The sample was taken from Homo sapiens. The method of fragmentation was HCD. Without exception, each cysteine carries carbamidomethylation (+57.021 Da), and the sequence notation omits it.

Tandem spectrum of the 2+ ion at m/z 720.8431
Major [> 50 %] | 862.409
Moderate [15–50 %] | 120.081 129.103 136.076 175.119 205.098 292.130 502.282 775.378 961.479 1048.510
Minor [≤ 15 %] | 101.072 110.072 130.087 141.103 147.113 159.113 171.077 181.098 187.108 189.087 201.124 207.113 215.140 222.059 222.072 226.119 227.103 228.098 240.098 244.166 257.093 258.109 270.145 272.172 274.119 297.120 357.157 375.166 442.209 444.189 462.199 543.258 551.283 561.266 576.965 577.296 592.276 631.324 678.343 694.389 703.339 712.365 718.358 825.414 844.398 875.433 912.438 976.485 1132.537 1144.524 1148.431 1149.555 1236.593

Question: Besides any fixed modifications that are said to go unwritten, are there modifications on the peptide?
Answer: Nope.

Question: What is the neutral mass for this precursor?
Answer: The value is 1439.672 Da, the product of (m/z − 1.00728) and 2.

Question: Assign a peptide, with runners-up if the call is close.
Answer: FGSTSVSGSEPVMR
Conf.: secure, 99%

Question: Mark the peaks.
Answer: 120.081 imm(F), 159.113 internal SV-CO, 171.077 internal ST-H2O, 175.119 y1, 187.108 internal SV, 189.087 internal ST, 205.098 b2, 227.103 internal EP, 274.119 b3-H2O, 292.130 b3, 375.166 b4-H2O, 462.199 b5-H2O, 502.282 y4, 561.266 b6-H2O, 631.324 y5, 718.358 y6, 775.378 y7, 844.398 y8-H2O, 862.409 y8, 961.479 y9, 1048.510 y10, 1132.537 y11-NH3, 1149.555 y11, 1236.593 y12

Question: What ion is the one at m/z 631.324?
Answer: The ion y5 gives the peak at m/z 631.324; it corresponds to the last 5 residues (EPVMR), charge 1+.

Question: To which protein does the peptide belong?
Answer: Stonin-2 (STON2, Q8WXE9), residues 763 to 776.